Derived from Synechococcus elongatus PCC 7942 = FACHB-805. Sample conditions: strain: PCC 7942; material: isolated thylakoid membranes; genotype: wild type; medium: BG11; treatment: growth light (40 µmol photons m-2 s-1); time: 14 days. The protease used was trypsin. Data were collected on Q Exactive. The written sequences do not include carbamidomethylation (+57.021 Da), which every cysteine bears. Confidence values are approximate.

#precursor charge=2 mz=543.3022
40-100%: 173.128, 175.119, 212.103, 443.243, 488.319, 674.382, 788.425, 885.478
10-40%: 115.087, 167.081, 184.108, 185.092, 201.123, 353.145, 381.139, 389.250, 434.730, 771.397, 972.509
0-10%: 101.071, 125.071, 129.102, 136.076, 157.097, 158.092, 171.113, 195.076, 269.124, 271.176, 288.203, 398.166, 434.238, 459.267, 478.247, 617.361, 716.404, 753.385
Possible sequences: {"ISPNGEVTLR": "99%"}
Precursor error: +2.0 ppm; Explained intensity: 87%; Backbone bonds with an ion: 9 of 9; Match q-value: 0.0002; Neutral mass: 1084.590 Da
Ion assignments:
788.425 → y7
674.382 → y6
885.478 → y8
443.243 → y8^2+
488.319 → y4
173.128 → a2
175.119 → y1
212.103 → PN internal
389.250 → y3
771.397 → y7-NH3
201.123 → b2
434.730 → y8-NH3^2+
167.081 → SP-H2O internal
184.108 → PN-CO internal
972.509 → y9
185.092 → SP internal
157.097 → SP-CO internal
398.166 → PNGE internal
288.203 → y2
158.092 → y1-NH3
617.361 → y5
269.124 → PNG internal
434.238 → y8-H2O^2+
271.176 → y2-NH3
478.247 → y9-NH3^2+